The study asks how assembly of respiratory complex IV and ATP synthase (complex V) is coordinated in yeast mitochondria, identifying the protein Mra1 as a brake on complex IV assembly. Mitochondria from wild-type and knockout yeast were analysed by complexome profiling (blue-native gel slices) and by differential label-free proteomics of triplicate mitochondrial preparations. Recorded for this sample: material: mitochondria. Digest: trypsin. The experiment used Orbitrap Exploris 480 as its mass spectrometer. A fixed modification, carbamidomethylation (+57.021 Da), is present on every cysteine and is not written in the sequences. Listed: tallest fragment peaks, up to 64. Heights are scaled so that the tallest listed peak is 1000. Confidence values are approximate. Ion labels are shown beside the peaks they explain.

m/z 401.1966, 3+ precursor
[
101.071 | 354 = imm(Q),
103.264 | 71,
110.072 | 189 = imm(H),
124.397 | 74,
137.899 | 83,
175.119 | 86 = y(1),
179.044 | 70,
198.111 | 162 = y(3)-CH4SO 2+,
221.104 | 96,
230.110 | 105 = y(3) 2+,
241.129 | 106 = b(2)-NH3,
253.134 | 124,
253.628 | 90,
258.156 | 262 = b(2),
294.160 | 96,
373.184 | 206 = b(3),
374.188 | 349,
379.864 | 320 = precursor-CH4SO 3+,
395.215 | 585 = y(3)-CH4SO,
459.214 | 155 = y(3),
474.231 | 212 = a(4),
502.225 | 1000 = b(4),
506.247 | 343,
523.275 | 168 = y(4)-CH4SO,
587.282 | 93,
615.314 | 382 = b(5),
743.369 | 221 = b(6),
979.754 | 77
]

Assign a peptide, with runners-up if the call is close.
TRDEIQHM[Oxidation]R, 0.99

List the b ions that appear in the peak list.
b2, b3, b4, b5 and b6.